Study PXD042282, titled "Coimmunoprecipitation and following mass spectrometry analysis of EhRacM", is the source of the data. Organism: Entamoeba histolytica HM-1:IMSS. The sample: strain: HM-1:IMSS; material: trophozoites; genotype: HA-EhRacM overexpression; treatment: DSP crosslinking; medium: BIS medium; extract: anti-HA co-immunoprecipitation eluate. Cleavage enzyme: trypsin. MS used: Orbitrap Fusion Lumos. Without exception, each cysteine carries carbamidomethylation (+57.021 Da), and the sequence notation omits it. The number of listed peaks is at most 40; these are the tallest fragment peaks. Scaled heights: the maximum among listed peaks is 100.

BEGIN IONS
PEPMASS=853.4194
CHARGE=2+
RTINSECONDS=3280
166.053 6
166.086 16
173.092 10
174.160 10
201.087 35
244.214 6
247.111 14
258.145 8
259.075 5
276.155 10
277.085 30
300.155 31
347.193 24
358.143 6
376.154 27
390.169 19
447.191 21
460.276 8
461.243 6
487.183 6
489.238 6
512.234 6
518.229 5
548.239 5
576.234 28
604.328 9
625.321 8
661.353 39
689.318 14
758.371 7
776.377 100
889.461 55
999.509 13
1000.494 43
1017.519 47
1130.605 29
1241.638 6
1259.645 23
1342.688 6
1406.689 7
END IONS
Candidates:
1. AEVM[+15.9949]EIQIN[+0.9840]GGSIAEK, probability 0.99
Mods: oxidation on M4 and deamidation on N9 | Monoisotopic mass: 1704.8240 Da | Precursor error: +0.1 ppm | Explained intensity: 93% | Precursor neutral mass: 1704.824 Da
Ions assigned:
y8 776.38
y9 889.46
y10 1017.52
y10-NH3 1000.49
y7 661.35
b2 201.09
b3 300.16
int(M[+15.9949]E) 277.09
y11 1130.61
b5 576.23
int(EVM[+15.9949]) 376.15
y3 347.19
y12 1259.65
b4 447.19
int(M[+15.9949]EI) 390.17
int(VM[+15.9949]) 247.11
b6 689.32
y10-H2O 999.51
y2 276.16
a2 173.09
y6 604.33
y4 460.28
y2-H2O 258.15
b6-CH4SO 625.32
y8-H2O 758.37
y13 1406.69
int(EVM[+15.9949]-H2O) 358.14
int(VM[+15.9949]EI) 489.24
y13-CH4SO 1342.69
b5-CH4SO 512.23
y12-H2O 1241.64
a5 548.24
int(M[+15.9949]E-H2O) 259.08
int(M[+15.9949]EIQ) 518.23